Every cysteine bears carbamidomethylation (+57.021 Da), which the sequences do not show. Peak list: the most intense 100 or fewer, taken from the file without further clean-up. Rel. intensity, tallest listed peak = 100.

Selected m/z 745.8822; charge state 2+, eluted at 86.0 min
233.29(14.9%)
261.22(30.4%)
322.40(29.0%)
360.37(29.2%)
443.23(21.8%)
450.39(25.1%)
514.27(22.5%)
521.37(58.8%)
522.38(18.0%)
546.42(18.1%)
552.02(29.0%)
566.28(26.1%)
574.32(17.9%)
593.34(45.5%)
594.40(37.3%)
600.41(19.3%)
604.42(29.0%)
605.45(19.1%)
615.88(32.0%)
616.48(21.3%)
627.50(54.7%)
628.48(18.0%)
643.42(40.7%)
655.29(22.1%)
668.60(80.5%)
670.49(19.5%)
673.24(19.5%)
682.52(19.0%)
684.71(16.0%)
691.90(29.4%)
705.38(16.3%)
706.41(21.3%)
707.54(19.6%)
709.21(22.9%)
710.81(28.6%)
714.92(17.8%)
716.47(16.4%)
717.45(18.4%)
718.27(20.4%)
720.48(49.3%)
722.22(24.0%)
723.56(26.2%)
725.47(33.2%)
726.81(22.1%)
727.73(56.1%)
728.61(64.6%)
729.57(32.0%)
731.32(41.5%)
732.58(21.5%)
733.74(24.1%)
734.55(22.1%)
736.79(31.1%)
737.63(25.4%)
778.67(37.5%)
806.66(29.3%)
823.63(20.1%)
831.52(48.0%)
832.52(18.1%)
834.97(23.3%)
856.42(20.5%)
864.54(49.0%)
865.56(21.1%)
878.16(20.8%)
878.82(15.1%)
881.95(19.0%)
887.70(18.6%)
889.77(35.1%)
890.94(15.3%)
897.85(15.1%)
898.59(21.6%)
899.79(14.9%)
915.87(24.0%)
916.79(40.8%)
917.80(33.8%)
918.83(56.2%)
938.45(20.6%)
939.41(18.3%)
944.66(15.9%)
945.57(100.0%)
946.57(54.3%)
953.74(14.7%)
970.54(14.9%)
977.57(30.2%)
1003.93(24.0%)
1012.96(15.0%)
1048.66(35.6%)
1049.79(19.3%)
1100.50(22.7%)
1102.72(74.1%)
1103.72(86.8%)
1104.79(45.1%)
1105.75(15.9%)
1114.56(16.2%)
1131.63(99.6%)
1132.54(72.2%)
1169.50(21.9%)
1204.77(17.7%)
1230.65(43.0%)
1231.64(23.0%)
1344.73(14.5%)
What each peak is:
322.40,y2
450.39,y3
521.37,y4
668.60,y5
831.52,y6
945.57,y7
1131.63,y8
1230.65,y9
615.88,y9(2+)
261.22,b2
360.37,b3
546.42,b4
823.63,b6
970.54,b7
1114.56,y8-17
233.29,a2
736.79,prec-18(2+)
522.38,y4+i
832.52,y6+i
946.57,y7+i
1132.54,y8+i
1231.64,y9+i
Sequence: FLVWNYFAQFR
Est. probability: 0.99
Calculated mass: 1489.7507 Da | Intensity explained: 29% | Bond coverage: 8 of 10 | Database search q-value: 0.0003 | Source protein: Uncharacterized protein (2310061I04Rik, Q3UM69) | Protein positions: 225-235 | Residues whose order the peaks leave open: F1-L2, F10-R11

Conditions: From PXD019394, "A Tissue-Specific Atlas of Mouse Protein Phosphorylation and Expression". Sample origin: Mus musculus. Conditions of this sample: run type: fraction series; material: brain; extract: whole proteome, in-gel tryptic digest; fraction: 11. Proteolytic enzyme: trypsin. Acquired on LTQ Orbitrap with CID. Low-resolution MS/MS; allow 0.5 m/z on fragment masses.